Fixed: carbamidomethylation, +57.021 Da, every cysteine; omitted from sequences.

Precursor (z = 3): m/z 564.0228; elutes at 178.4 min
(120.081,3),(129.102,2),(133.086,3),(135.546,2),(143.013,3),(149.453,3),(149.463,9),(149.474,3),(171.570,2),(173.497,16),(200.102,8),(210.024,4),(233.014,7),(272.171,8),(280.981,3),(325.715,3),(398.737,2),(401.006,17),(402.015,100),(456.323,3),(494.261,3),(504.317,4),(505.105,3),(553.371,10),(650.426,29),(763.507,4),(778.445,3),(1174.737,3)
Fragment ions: 456.323 is y4+, 553.371 is y5+, 650.426 is y6+, 325.715 is y6++, 763.507 is y7+, 200.102 is b2+, 129.102 is y1-H2O+, 504.317 is PPPVL internal
Rank 1: AQVSTLLTLLPPPVLK
Estimated probability: 90%
Competing matches: none
Formula: C80H140N18O21; Precursor mass error: +1.5 ppm; Share of listed intensity explained: 24%; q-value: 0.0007; From protein: Trafficking protein particle complex subunit 14 (Trappc14, Q3UTZ3); Protein's organism: Mus musculus; Residues whose order the peaks leave open: A1-Q2, V3-L9, P13-K16

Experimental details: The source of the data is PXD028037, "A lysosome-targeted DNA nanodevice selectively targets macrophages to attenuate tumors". Sample origin: Mus musculus. Protein cleavage by trypsin. Data were collected with HCD fragmentation on Orbitrap Fusion Lumos.